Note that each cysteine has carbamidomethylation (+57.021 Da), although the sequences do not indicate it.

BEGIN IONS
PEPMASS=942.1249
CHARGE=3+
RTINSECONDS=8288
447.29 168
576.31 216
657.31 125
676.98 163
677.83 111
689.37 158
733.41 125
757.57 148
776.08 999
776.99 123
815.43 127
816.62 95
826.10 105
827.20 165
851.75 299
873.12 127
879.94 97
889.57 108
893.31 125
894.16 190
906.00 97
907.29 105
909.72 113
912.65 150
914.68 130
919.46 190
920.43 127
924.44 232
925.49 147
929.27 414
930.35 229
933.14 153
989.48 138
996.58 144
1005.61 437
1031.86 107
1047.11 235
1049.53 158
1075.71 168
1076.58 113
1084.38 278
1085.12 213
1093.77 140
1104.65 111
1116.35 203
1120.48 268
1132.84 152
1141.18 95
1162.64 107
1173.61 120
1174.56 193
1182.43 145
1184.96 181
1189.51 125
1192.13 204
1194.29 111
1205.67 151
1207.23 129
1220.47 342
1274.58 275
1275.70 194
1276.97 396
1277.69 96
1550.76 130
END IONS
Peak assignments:
m/z 447.29: y4
m/z 576.31: y5
m/z 689.37: y6
m/z 1049.53: y9
m/z 1550.76: y13
m/z 776.08: y13^2
m/z 1005.61: y17^2
m/z 1084.38: y19^2
m/z 1141.18: y20^2
m/z 657.31: b7
m/z 815.43: b9
m/z 929.27: b10
m/z 1173.61: b12
m/z 1274.58: b13
m/z 1189.51: b22^2
m/z 930.35: b10 13C
m/z 1275.70: b13 13C
Rank 1: SGANITLSANPFTPEFQLCSIEGSQR, probable
Mods: only the fixed ones; Molecular formula: C121H190N34O42S; Mass error: +1.1 ppm; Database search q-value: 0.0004; Observed mass: 2823.353 Da

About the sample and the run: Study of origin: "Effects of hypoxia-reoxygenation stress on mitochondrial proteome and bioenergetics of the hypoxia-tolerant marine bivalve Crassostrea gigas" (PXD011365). Sample organism: Magallana gigas. Recorded for this sample: material: gill mitochondria; extract: phosphoprotein-enriched mitochondrial proteins. The proteins underwent trypsin digestion. Fragmentation: CID. Low-resolution MS/MS; allow 0.5 m/z on fragment masses.